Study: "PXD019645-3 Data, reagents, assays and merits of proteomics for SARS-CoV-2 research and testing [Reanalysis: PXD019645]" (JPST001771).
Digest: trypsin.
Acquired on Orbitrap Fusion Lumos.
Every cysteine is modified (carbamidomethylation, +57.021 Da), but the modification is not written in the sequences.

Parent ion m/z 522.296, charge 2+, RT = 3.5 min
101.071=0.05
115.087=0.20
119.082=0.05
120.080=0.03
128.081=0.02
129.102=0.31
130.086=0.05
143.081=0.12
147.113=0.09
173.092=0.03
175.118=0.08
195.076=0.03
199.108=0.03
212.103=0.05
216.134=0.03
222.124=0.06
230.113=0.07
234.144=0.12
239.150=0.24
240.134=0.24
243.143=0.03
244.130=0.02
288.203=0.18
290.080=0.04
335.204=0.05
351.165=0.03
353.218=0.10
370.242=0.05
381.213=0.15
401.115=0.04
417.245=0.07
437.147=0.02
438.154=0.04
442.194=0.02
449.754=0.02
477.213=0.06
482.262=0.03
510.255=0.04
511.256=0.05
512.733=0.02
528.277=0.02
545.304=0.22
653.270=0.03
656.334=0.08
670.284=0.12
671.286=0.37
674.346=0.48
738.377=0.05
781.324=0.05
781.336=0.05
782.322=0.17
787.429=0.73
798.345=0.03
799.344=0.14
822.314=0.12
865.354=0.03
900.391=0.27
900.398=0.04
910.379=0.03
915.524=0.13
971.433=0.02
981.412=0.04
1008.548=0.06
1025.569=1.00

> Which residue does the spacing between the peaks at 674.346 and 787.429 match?
Observed difference: 113.083. Matching residue: leucine or isoleucine (L/I). Residue mass: 113.084.

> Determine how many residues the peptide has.
The peptide has 8 residues.

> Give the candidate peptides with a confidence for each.
QKIEQELR
How sure: 99%

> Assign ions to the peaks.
{"175.118": "y_1", "288.203": "y_2", "417.245": "y_3", "545.304": "y_4", "674.346": "y_5", "787.429": "y_6", "915.524": "y_7", "370.242": "b_3", "528.277": "y_4-NH3", "656.334": "y_5-H2O", "449.754": "y_7-NH3++", "239.150": "b_2-H2O", "240.134": "b_2-NH3", "353.218": "b_3-NH3", "482.262": "b_4-NH3", "738.377": "b_6-H2O", "101.071": "a_1"}

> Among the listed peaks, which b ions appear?
b3.

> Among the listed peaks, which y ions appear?
y1, y2, y3, y4, y5, y6 and y7.